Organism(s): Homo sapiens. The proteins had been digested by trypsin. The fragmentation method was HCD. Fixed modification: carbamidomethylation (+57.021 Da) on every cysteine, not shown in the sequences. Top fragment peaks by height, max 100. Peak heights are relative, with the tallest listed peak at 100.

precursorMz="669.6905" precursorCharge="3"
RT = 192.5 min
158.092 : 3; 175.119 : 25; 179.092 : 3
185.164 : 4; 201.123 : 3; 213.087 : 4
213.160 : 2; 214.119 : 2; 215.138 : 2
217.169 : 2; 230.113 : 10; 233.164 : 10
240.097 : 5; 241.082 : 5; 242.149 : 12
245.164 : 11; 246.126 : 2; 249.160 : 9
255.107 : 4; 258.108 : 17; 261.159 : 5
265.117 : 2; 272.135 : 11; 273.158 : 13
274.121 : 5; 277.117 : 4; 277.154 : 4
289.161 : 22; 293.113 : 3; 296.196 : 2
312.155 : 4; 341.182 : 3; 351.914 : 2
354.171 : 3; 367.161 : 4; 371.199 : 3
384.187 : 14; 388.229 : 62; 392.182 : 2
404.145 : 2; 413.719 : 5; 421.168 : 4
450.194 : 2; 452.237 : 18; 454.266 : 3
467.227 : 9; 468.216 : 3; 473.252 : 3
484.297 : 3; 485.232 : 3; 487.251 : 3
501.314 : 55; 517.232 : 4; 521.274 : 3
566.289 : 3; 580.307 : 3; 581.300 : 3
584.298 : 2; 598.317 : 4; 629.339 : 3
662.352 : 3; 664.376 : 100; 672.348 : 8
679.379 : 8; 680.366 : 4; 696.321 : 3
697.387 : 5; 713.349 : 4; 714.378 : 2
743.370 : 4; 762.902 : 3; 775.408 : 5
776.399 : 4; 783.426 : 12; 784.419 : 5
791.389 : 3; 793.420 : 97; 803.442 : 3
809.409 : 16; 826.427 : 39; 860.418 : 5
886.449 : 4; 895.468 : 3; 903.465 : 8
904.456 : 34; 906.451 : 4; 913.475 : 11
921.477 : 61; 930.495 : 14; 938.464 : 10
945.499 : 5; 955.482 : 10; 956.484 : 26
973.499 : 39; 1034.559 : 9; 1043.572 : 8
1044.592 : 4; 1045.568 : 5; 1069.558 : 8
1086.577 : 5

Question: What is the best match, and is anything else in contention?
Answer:
- (+43.01)-LPDKTVEFLQEYIVNR 99%

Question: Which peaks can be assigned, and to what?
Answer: 158.092 = y1-NH3; 175.119 = y1; 185.164 = int IV-CO; 201.123 = int TV; 213.087 = int PD; 213.160 = int IV; 214.119 = int VN; 230.113 = int QE-CO; 233.164 = int FL-CO; 240.097 = int QE-H2O; 242.149 = int LQ; 249.160 = int YI-CO; 258.108 = int QE; 261.159 = int FL; 265.117 = int EY-CO; 272.135 = y2-NH3; 277.117 = int EF; 277.154 = int YI; 289.161 = y2; 293.113 = int EY; 341.182 = a3; 371.199 = y3-NH3; 388.229 = y3; 413.719 = b7++; 421.168 = int QEY; 452.237 = y7-H2O++; 487.251 = b8++; 501.314 = y4; 580.307 = b5-H2O; 598.317 = b5; 664.376 = y5; 672.348 = b11++; 679.379 = b6-H2O; 680.366 = b6-NH3; 697.387 = b6; 775.408 = y6-H2O; 776.399 = y6-NH3; 793.420 = y6; 809.409 = b7-NH3; 826.427 = b7; 903.465 = y7-H2O; 904.456 = y7-NH3; 921.477 = y7; 945.499 = a8; 955.482 = b8-H2O; 973.499 = b8; 1034.559 = y8; 1069.558 = b9-NH3; 1086.577 = b9